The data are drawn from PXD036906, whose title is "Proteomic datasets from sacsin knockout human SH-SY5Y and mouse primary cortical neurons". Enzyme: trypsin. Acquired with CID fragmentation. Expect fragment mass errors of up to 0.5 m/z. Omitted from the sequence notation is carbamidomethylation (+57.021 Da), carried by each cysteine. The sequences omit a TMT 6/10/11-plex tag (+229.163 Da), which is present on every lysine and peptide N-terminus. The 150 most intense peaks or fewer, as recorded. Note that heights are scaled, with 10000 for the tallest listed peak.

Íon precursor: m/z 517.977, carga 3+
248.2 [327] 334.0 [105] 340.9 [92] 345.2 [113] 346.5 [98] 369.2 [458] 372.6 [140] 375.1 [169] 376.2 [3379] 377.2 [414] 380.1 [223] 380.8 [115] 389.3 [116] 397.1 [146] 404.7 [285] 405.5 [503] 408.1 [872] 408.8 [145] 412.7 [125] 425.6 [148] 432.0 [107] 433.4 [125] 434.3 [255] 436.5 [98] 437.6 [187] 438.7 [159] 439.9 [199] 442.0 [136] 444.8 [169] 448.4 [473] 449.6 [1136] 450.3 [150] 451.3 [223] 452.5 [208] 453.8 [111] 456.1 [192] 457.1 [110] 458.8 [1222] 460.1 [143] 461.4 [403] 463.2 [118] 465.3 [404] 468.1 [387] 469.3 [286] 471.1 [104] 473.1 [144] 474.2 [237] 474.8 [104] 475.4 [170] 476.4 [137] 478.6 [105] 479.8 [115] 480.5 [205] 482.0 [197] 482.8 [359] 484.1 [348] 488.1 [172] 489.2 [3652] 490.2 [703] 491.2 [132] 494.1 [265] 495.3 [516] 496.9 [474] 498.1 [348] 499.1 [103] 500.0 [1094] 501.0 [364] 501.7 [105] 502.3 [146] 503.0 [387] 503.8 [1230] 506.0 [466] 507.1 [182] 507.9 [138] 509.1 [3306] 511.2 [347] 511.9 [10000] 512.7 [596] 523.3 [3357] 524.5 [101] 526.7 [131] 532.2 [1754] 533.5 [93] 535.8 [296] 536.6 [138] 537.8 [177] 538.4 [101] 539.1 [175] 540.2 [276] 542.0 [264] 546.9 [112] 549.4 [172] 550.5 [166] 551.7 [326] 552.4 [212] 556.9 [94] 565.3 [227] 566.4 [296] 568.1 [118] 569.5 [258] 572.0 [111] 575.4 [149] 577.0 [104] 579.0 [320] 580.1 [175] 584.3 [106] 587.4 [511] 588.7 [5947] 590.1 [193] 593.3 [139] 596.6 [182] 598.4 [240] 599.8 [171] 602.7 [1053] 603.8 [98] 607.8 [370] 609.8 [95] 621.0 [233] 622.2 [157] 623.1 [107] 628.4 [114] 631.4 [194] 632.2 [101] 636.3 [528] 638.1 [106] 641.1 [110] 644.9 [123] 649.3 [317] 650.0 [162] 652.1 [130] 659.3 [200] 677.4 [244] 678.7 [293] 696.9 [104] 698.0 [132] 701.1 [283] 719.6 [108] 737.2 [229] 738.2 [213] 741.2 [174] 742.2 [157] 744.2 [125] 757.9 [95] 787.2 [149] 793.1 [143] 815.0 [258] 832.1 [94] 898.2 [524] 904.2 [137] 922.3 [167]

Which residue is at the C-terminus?
K = lysine.

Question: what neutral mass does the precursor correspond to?
1550.909 Da, found by subtracting 1.00728 from the m/z and multiplying the difference by 3.

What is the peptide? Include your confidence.
SADQLATFLK
Match probability: 0.99
Not ruled out: n/a

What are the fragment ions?
376.2 y1, 377.2 y1 M+1, 408.1 b6(2+), 449.6 b7-18(2+), 458.8 b7(2+), 489.2 y2, 490.2 y2 M+1, 511.9 p-18(3+), 523.3 b8-18(2+), 532.2 b8(2+), 588.7 b9(2+), 636.3 y3

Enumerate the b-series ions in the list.
b6, b7, b8 and b9.

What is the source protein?
FRY like transcription coactivator (Fryl, F8VQ05), residues 1781 to 1790.